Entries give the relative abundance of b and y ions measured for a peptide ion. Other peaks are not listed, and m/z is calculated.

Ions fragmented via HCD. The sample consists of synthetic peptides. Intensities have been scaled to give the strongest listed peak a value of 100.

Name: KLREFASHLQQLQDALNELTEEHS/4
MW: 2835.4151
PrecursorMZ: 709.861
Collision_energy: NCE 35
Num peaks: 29
106.050 12 y1
242.186 7 b2
243.109 58 y2
358.167 4 y6++
372.151 21 y3
446.914 20 b11+++
485.267 19 b8++
501.194 19 y4
527.295 8 b13+++
541.809 16 b9++
565.637 22 b14+++
602.242 69 y5
605.838 41 b10++
669.867 81 b11++
708.039 11 b18+++
715.326 37 y6
726.410 60 b12++
745.436 7 b6
790.439 22 b13++
844.368 19 y7
847.952 100 b14++
883.471 83 b15++
940.013 20 b16++
958.411 26 y8
969.526 7 b8
997.034 8 b17++
1061.556 10 b18++
1082.611 7 b9
1210.669 6 b10

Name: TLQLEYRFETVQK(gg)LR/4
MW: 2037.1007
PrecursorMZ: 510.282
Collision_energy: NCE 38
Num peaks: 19
175.119 41 y1
215.139 86 b2
288.203 36 y2
329.703 5 y4++
343.198 12 b3
485.269 4 y10+++
530.341 59 y3
645.867 7 y9++
646.358 4 y14+++
658.399 100 y4
727.399 38 y10++
757.468 19 y5
791.920 51 y11++
848.462 32 y12++
858.516 17 y6
904.489 13 b7
912.492 6 y13++
987.558 6 y7
1134.627 6 y8

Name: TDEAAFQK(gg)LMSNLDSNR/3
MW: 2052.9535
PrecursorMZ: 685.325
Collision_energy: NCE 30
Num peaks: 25
175.119 11 y1
217.082 70 b2
289.162 5 y2
346.124 33 b3
376.194 32 y3
417.162 21 b4
488.199 15 b5
491.221 48 y4
503.235 4 b8++
604.305 31 y5
635.267 6 b6
646.325 13 y10++
710.354 8 y11++
718.348 33 y6
763.326 6 b7
783.888 21 y12++
805.380 100 y7
819.407 15 y13++
854.925 9 y14++
936.420 76 y8
1005.464 8 b8
1049.504 39 y9
1118.548 5 b9
1291.642 12 y10
1419.701 3 y11

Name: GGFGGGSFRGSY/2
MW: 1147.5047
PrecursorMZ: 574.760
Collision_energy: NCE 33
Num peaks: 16
115.050 1 b2
182.081 10 y1
262.119 7 b3
269.113 1 y2
319.140 5 b4
482.236 4 y4
517.738 4 y10++
629.304 9 y5
716.336 11 y6
773.358 21 y7
823.385 2 b9
830.379 50 y8
880.406 1 b10
887.401 100 y9
967.438 2 b11
1034.469 2 y10

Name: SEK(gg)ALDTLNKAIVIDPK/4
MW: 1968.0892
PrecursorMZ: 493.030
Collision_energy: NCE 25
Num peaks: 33
147.113 5 y1
217.082 12 b2
230.114 2 b3++
236.642 2 y4++
244.166 100 y2
265.632 2 b4++
286.176 2 y5++
322.174 5 b5++
359.193 5 y3
379.688 5 b6++
430.211 4 b7++
459.220 7 b3
472.277 17 y4
499.306 7 y9++
530.257 12 b4
555.848 12 y10++
571.345 22 y5
585.012 4 y15+++
606.372 18 y11++
607.822 4 b10++
643.341 40 b5
663.885 43 y12++
684.429 6 y6
699.883 18 b12++
720.427 6 y13++
749.417 9 b13++
755.466 10 y7
755.946 5 y14++
758.368 5 b6
859.416 5 b7
883.561 1 y8
972.500 2 b8
997.604 1 y9

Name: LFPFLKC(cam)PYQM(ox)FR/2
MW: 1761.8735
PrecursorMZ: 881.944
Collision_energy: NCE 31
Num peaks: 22
175.119 5 y1
261.160 18 b2
322.187 1 y2
358.213 43 b3
469.223 2 y3
505.281 10 b4
509.218 3 y7++
573.265 6 y8++
597.281 2 y4
618.365 9 b5
629.807 12 y9++
703.341 6 y10++
751.868 100 y11++
760.345 1 y5
825.402 11 y12++
857.397 44 y6
906.491 6 b7
1017.428 50 y7
1145.523 29 y8
1258.607 12 y9
1405.676 4 y10
1502.728 11 y11

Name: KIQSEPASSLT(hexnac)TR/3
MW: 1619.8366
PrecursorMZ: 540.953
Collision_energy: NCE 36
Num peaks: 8
175.119 82 y1
242.186 39 b2
370.245 36 b3
469.743 11 y7++
580.294 18 y3
586.320 100 b5
754.409 21 b7
841.441 11 b8

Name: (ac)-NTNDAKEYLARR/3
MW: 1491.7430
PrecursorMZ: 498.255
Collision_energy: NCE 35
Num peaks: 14
175.119 29 y1
258.108 6 b2
258.174 1 y4++
339.706 14 y5++
402.257 4 y3
404.227 20 y6++
468.275 16 y7++
503.793 100 y8++
515.341 3 y4
561.307 65 y9++
618.328 27 y10++
668.852 23 y11++
678.405 5 y5
807.447 3 y6

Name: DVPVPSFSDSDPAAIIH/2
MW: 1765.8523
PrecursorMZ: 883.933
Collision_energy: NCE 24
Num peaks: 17
156.077 8 y1
215.103 5 b2
269.161 5 y2
312.155 29 b3
382.245 2 y3
411.224 15 b4
412.219 2 y8++
621.372 11 y6
678.825 100 y13++
728.359 1 y14++
776.886 58 y15++
823.431 3 y8
938.458 2 y9
1025.490 6 y10
1172.558 3 y11
1259.590 2 y12
1356.643 25 y13

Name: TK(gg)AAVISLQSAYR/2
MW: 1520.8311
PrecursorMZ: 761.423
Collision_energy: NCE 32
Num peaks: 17
175.119 7 y1
338.182 3 y2
344.193 15 b2
409.219 2 y3
415.230 14 b3
486.267 7 b4
496.251 5 y4
585.336 8 b5
624.310 6 y5
698.420 4 b6
737.394 7 y6
785.452 1 b7
824.426 39 y7
937.510 53 y8
1036.579 36 y9
1107.616 52 y10
1178.653 100 y11

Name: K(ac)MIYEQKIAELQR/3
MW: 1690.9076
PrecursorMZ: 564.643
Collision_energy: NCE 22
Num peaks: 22
175.119 1 y1
302.153 21 b2
365.216 4 y6++
415.237 11 b3
416.262 4 y3
429.264 4 y7++
482.252 7 b7++
493.293 10 y8++
538.794 10 b8++
545.304 9 y4
557.814 7 y9++
574.313 6 b9++
578.301 2 b4
616.341 20 y5
638.834 3 b10++
639.346 44 y10++
695.888 100 y11++
707.343 6 b5
729.425 13 y6
761.408 19 y12++
835.402 7 b6
963.497 5 b7